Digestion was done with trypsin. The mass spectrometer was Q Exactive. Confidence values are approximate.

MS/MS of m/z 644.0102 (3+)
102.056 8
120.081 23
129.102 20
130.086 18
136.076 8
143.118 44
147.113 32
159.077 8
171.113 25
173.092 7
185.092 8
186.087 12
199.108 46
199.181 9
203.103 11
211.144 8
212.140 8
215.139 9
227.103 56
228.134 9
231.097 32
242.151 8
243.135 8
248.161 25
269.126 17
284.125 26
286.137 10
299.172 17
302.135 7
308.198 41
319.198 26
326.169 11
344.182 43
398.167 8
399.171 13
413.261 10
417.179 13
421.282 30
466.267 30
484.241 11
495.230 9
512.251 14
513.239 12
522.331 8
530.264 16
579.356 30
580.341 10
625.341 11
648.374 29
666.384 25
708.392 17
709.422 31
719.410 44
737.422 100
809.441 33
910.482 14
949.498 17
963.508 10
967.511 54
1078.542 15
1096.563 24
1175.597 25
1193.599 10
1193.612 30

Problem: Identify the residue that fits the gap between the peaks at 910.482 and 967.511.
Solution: The distance between the peaks is 57.029, which fits the residue mass of glycine (G), 57.021.

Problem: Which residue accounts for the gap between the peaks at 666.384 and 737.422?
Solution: The residue matching the gap of 71.038 is alanine (A), residue mass 71.037.

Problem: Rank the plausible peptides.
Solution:
1. PPILTGSAPEGTTELFATK	0.99

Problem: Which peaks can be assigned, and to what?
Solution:
102.056	Imm-E
120.081	Imm-F
129.102	y1-H2O
130.086	y1-NH3
147.113	y1
159.077	internal TG
173.092	internal AT
185.092	internal TT-H2O
199.108	internal PE-CO
203.103	internal TT
211.144	internal PI
215.139	internal LT
227.103	internal PE
231.097	internal TE
243.135	internal EL
248.161	y2
284.125	internal PEG
308.198	b3
319.198	y3
326.169	internal TEL-H2O
344.182	internal TEL
421.282	b4
466.267	y4
522.331	b5
579.356	b6
648.374	b7-H2O
666.384	b7
708.392	y6
709.422	a8
719.410	b8-H2O
737.422	b8
809.441	y7
910.482	y8
949.498	y9-H2O
963.508	b10
967.511	y9
1078.542	y10-H2O
1096.563	y10
1175.597	y11-H2O
1193.599	y11